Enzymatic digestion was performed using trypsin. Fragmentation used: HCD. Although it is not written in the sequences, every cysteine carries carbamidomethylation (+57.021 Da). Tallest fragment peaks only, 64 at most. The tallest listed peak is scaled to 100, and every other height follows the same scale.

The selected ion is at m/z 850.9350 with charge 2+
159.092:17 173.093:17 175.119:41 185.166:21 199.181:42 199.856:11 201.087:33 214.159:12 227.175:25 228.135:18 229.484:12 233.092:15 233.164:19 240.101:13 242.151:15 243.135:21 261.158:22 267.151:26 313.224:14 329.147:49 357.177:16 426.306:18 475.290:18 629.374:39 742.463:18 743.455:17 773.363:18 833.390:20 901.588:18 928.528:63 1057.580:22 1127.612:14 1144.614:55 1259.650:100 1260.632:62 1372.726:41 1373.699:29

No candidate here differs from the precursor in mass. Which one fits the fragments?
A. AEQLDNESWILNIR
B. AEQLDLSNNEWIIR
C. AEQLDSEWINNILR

C, peptide AEQLDSEWINNILR. b and y ion matches: 6 for A, 6 for B and 9 for C.

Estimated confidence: 0.99
Assigned peaks: [(175.12, "y1"), (629.37, "y5"), (742.46, "y6"), (1057.58, "y8"), (1144.61, "y9"), (1259.65, "y10"), (1372.73, "y11"), (201.09, "b2"), (329.15, "b3"), (173.09, "a2"), (199.18, "internal-IL-CO"), (227.18, "internal-IL"), (228.14, "internal-IN"), (242.15, "internal-QL"), (357.18, "internal-QLD"), (159.09, "immonium W")]